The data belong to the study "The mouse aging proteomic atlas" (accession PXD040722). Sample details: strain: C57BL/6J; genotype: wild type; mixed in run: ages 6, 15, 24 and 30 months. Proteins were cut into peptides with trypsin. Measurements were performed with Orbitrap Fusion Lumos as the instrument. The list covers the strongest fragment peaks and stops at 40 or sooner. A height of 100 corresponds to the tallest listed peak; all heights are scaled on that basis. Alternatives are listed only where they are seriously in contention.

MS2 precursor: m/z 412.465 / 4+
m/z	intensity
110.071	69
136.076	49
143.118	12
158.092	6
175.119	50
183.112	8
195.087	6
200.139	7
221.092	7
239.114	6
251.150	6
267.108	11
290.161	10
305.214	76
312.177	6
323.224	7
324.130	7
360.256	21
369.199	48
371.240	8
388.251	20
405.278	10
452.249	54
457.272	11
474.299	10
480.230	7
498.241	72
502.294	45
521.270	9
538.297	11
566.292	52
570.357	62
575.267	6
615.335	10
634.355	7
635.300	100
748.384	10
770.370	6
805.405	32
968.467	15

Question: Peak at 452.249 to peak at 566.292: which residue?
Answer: The gap amounts to 114.043; the matching residue is asparagine (N) at residue mass 114.043.

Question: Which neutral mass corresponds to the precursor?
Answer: 1645.831 Da. Working: subtract the proton mass 1.00728 from the m/z, then multiply by 4.

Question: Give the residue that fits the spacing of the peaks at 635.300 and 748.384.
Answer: For a gap of 113.084, the match is leucine or isoleucine (L/I), with residue mass 113.084.

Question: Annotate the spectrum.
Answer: 175.119 (y1), 312.177 (y2), 369.199 (y3), 498.241 (y4), 635.300 (y5), 748.384 (y6), 805.405 (y7), 968.467 (y8), 452.249 (b1), 566.292 (b2), 158.092 (y1-NH3), 480.230 (y4-H2O), 502.294 (b2-CH4SO), 538.297 (a2), 195.087 (internal GH), 221.092 (internal YG), 239.114 (internal HE-CO), 251.150 (internal LH), 267.108 (internal HE), 324.130 (internal HEG), 110.071 (imm. H), 136.076 (imm. Y), 305.214 (cleaved tag)

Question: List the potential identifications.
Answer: [TMTpro]-M[Oxidation]NLYGLHEGHR
Est. probability: 99%
Could also be: none found